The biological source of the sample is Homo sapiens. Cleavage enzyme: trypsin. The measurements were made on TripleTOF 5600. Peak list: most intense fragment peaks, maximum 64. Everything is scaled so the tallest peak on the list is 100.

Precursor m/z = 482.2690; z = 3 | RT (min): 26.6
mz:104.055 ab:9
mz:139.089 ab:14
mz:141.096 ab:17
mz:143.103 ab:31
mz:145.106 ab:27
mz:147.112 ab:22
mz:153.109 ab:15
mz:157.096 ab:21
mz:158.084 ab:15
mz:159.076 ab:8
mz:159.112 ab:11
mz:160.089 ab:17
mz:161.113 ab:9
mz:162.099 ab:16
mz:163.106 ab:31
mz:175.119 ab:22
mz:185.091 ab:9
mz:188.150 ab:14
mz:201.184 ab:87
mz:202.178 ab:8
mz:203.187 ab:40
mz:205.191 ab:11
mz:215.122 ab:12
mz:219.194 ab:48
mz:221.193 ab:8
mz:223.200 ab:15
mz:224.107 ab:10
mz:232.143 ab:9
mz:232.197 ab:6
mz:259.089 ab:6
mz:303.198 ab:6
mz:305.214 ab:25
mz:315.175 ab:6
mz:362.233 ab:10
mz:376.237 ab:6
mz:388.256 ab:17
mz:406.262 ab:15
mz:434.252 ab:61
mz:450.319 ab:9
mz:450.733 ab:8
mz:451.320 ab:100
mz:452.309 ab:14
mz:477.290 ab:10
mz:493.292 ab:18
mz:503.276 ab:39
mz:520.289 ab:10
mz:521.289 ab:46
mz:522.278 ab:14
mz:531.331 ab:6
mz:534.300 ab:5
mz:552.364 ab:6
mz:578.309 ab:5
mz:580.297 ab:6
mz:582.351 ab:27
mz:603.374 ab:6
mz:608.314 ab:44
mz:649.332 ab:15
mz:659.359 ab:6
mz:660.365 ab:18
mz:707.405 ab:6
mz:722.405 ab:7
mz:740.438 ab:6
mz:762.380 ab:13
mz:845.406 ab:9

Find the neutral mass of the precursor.
Using (m/z − 1.00728) × 3, the mass is 1443.785 Da.

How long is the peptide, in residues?
It contains 8 residues.

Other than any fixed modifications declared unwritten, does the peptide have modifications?
Yes, this peptide has an iTRAQ 8-plex tag on the N-terminus and an iTRAQ 8-plex tag on K8.

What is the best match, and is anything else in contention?
[iTRAQ8plex]-ESPSGTMK[iTRAQ8plex] (very strong, 99%)

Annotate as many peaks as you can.
* 451.320 = y1+
* 582.351 = y2+
* 740.438 = y4+
* 434.252 = b1+
* 521.289 = b2+
* 762.380 = b5+
* 722.405 = y4-H2O+
* 503.276 = b2-H2O+
* 406.262 = a1+
* 493.292 = a2+
* 104.055 = M immonium
* 305.214 = whole tag